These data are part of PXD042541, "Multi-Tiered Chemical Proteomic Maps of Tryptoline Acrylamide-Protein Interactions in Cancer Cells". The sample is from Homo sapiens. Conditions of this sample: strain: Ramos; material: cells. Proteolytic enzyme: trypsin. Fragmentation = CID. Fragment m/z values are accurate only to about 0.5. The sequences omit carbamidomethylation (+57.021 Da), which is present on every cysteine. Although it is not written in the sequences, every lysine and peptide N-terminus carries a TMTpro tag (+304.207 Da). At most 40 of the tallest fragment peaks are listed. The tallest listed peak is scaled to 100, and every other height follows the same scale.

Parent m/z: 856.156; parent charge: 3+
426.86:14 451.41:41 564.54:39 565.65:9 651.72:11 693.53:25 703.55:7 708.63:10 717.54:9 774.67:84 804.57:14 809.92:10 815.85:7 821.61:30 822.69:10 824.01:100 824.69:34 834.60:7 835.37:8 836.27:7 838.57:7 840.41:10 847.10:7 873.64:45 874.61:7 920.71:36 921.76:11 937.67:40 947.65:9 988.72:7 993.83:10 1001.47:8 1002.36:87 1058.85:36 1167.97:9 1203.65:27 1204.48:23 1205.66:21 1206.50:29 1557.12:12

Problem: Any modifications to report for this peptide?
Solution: No modifications to list.

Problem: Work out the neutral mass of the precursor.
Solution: First m/z − 1.00728, then × 3: 2565.446 Da.

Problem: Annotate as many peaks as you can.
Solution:
451.41 → y1 +K
564.54 → y2 +I
693.53 → y3 +E
821.61 → y4 +Q
920.71 → y5 +V
426.86 → b2++ +KD
717.54 → b7++
774.67 → b8++ +N
824.01 → b9++ +V
873.64 → b10++ +V
937.67 → b11++ +Q
1002.36 → b12++ +E
1058.85 → b13++ +I
804.57 → y4-NH3
834.60 → b2-H2O
708.63 → b7-H2O++
824.69 → a2
565.65 → y2 iso1
822.69 → y4 iso1
921.76 → y5 iso1

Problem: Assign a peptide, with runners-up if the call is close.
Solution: KDFESSMNVVQEIK
Estimated probability: 99%

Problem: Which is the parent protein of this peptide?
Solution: Protein associated with UVRAG as autophagy enhancer (RUBCNL, Q9H714), residues 382 to 395.

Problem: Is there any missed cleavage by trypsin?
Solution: 1 in total, after K1.